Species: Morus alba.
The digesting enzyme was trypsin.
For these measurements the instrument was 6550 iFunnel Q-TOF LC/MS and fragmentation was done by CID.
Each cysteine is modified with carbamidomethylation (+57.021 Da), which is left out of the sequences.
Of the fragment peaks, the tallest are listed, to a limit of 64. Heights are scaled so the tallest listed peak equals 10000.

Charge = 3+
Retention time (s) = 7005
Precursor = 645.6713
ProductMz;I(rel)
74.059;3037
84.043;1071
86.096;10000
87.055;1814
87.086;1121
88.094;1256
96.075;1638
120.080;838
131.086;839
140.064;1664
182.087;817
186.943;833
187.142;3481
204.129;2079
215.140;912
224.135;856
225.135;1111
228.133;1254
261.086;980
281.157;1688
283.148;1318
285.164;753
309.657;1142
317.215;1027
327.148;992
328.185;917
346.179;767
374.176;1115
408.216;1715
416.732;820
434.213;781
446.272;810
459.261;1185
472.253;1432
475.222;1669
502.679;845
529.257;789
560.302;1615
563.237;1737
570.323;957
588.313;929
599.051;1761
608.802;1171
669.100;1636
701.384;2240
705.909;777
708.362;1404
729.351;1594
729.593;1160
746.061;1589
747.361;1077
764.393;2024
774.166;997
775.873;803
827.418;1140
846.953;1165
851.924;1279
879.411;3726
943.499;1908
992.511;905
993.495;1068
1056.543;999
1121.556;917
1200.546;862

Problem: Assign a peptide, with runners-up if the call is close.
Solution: {"TLMELLNQLDGFDQLGK": 0.99}

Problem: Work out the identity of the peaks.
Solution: 86.096 -> immonium L/I | 879.411 -> y8 | 187.142 -> a2 | 74.059 -> y1^2+ | 701.384 -> b6 | 764.393 -> y7 | 943.499 -> b8 | 87.055 -> immonium N | 475.222 -> b4 | 560.302 -> y5 | 851.924 -> y15-18^2+ | 228.133 -> internal-LN | 608.802 -> y11-18^2+ | 374.176 -> internal-LME | 747.361 -> y7-17 | 84.043 -> immonium E-18 | 317.215 -> y3 | 588.313 -> b5 | 215.140 -> b2 | 992.511 -> y9 | 120.080 -> immonium F | 346.179 -> b3